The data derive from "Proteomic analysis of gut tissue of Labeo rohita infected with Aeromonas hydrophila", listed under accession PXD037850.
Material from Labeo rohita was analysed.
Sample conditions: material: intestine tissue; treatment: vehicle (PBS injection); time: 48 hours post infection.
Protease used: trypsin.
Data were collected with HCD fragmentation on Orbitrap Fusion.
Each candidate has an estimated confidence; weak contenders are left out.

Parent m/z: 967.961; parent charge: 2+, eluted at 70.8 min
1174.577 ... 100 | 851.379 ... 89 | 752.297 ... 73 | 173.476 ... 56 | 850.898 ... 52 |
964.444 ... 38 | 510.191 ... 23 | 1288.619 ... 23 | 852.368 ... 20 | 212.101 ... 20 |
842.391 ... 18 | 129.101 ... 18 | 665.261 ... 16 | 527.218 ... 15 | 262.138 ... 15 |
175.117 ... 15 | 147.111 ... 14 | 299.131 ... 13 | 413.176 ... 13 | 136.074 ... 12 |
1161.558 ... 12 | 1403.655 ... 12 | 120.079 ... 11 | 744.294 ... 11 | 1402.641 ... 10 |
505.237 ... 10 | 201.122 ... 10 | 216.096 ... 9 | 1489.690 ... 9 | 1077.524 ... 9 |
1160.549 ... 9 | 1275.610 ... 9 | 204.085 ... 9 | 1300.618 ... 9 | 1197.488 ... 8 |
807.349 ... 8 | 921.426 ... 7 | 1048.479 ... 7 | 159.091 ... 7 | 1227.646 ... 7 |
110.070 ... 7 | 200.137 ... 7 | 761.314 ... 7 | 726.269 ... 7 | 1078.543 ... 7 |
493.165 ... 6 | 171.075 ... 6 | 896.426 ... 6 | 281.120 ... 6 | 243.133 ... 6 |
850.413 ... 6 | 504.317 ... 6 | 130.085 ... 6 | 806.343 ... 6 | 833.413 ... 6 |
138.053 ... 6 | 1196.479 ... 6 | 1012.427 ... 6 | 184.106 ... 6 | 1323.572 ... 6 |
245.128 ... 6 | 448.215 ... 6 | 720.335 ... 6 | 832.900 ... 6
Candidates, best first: {"FSPNSNNPIIVSC[Carbamidomethyl]GWDK": 0.99}
Share of listed intensity explained: 53% | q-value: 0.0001 | From protein: Small ribosomal subunit protein RACK1 (ROHU_015110, A0A498M5K9) | Protein positions: 152-168 | Neutral mass: 1933.907 Da | Stretches of unproven order: F1-S2, P3-N4, S5-N6, I10-V11
Fragment ions: 120.079 [imm. F]; 129.101 [y1-H2O]; 130.085 [y1-NH3]; 147.111 [y1]; 159.091 [imm. W]; 184.106 [internal-PN-CO]; 212.101 [internal-PN]; 262.138 [y2]; 281.120 [internal-SPN-H2O]; 299.131 [internal-SPN]; 413.176 [internal-PNSN]; 448.215 [y3]; 505.237 [y4]; 527.218 [internal-PNSNN]; 665.261 [y5]; 744.294 [b7-NH3]; 752.297 [y6]; 761.314 [b7]; 842.391 [y15-NH3++]; 850.898 [y15++]; 964.444 [y8]; 1077.524 [y9]; 1174.577 [y10]; 1288.619 [y11]; 1489.690 [y13]